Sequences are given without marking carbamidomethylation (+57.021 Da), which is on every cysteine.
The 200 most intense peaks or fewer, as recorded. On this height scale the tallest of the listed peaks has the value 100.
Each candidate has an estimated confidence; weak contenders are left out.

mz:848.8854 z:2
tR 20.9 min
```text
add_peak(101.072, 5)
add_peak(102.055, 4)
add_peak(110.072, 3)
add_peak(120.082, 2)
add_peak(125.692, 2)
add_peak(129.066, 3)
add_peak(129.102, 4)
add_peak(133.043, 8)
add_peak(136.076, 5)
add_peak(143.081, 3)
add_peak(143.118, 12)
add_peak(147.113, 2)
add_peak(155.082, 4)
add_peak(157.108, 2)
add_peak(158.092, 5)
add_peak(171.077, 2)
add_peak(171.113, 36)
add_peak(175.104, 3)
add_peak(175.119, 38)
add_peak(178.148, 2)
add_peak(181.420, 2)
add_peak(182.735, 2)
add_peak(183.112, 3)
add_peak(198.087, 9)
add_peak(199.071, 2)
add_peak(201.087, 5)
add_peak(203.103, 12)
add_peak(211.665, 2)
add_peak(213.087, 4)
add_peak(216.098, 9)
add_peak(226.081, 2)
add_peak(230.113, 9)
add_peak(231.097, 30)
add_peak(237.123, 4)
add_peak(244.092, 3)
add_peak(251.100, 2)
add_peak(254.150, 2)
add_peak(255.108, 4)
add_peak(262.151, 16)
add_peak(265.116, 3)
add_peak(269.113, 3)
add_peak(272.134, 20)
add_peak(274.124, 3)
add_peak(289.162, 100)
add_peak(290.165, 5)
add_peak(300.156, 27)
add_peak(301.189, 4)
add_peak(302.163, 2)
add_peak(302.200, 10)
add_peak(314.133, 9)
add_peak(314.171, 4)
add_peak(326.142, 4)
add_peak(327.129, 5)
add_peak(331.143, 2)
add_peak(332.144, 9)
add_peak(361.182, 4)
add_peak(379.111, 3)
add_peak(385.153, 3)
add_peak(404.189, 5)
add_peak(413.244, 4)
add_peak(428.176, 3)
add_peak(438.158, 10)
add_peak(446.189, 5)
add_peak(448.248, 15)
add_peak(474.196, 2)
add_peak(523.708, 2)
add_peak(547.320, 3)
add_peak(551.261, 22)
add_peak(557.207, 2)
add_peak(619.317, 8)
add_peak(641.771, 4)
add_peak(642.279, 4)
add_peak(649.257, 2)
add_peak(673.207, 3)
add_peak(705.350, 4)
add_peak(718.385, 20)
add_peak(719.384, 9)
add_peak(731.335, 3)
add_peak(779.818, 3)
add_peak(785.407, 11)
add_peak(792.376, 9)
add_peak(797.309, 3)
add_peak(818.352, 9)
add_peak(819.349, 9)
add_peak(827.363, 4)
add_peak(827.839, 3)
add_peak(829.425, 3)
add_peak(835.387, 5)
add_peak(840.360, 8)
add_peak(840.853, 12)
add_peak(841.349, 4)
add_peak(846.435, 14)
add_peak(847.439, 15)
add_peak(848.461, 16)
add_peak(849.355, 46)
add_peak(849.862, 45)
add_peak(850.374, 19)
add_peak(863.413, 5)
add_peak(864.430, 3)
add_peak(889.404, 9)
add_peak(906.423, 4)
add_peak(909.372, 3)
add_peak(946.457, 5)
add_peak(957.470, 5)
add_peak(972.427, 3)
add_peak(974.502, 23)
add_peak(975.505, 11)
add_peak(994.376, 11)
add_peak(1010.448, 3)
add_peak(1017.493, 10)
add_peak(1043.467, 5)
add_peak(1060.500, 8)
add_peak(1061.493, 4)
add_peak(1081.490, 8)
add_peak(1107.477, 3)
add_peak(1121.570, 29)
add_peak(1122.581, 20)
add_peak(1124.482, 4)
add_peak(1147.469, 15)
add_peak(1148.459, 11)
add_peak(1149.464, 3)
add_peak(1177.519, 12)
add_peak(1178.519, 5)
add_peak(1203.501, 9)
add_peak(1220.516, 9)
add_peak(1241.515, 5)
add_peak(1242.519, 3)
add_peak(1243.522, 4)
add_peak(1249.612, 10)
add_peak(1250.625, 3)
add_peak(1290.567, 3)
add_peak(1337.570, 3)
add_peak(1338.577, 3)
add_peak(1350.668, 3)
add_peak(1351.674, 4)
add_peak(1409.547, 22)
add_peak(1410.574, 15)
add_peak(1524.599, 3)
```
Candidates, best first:
#1 VAELCAM(+15.99)ASEK(+43.01)SGER 75%
#2 something else 25%
Measured neutral mass: 1695.756 Da
Peak labels:
175.12  y1
361.18  y3
619.32  y5
835.39  y7
906.42  y8
1124.48  y10
171.11  b2
300.16  b3
413.24  b4
157.11  y1-H2O
158.09  y1-NH3
731.34  y6-NH3
818.35  y7-NH3
889.40  y8-NH3
1060.50  y10-CH4SO
1107.48  y10-NH3
143.12  a2
840.36  precursor-NH3 2+
102.06  immonium E
133.04  immonium C(cam)
819.35  y7-NH3 isotope

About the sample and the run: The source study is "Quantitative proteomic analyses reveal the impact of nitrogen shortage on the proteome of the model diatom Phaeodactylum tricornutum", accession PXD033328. Taxon: Phaeodactylum tricornutum. Conditions of this sample: strain: Pt1 CCMP2561; material: cells; time: 7 days. Digestion: trypsin. Run on Q Exactive HF, fragmented with HCD.